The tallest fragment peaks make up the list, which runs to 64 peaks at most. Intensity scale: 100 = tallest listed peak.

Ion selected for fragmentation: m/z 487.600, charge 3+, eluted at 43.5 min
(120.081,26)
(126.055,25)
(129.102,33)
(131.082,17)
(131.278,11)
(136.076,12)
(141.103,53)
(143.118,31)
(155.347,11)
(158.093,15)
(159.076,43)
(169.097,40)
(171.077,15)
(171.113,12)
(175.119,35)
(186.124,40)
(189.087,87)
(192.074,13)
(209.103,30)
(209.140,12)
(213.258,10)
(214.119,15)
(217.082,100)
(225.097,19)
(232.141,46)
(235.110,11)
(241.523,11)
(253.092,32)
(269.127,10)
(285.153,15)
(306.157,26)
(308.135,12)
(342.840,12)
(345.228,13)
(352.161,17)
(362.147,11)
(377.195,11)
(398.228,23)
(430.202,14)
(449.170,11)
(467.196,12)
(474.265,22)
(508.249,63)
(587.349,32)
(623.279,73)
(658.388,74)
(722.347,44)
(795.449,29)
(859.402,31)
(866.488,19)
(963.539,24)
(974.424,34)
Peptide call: SEIPAPAHAIEAVR
Posterior probability: 99%
Formula: C64H105N19O20
Calculated monoisotopic mass: 1459.7783 Da
Neutral mass: 1459.778 Da
Residues the ladder does not order: S1-E2, I3-A5, A12-V13
Ions assigned: y1 +R (175.119); y3 +AV (345.228); y4 +E (474.265); y5 +I (587.349); y6 +A (658.388); y7 +H (795.449); y7++ (398.228); y8 +A (866.488); y9 +P (963.539); b2 +SE (217.082); y1-NH3 (158.093); a2 (189.087); internal PAH (306.157); internal APAH (377.195)

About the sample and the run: The sample: material: conidial surface peptides (trypsin shaving); medium: potato dextrose agar. Protease: trypsin. The spectra were recorded on Q Exactive HF.